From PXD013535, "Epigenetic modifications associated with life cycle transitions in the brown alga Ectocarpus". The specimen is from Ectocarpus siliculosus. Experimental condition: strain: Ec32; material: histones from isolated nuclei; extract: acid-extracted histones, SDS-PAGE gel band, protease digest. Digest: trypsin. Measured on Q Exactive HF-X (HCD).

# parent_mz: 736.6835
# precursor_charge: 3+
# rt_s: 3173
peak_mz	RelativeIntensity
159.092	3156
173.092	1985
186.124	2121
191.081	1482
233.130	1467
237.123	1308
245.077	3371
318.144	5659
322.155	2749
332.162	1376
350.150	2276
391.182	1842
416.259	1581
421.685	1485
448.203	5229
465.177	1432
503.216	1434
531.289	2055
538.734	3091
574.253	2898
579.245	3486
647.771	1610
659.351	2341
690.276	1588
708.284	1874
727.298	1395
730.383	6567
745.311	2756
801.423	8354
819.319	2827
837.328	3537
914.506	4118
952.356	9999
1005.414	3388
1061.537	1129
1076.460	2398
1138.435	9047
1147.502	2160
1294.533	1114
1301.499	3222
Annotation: y4 = 416.26 | y5 +D = 531.29 | y6 +Q = 659.35 | y7 +A = 730.38 | y8 +A = 801.42 | y9 +L = 914.51 | y10 +M(ox) = 1061.54 | b7 = 745.31 | b8++ +P = 421.69 | b9 +Y = 1005.41 | b9++ = 503.22 | b10 +A = 1076.46 | b10++ = 538.73 | b11 +A = 1147.50 | b11++ = 574.25 | b12 +M(ox) = 1294.53 | b12++ = 647.77 | b7-H2O = 727.30 | int. DE = 245.08 | int. PYA = 332.16
Hits:
1. ADRDEASPYAAM(ox)LAAQDVAAR - 99%
Elemental formula: C91H146N28O34S
Calculated mass: 2207.0277 Da
Precursor error: +0.4 ppm
Bond coverage: 11 of 20
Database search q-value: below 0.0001
Species: Ectocarpus siliculosus
Residues the ladder does not order: A1-S7, V18-R21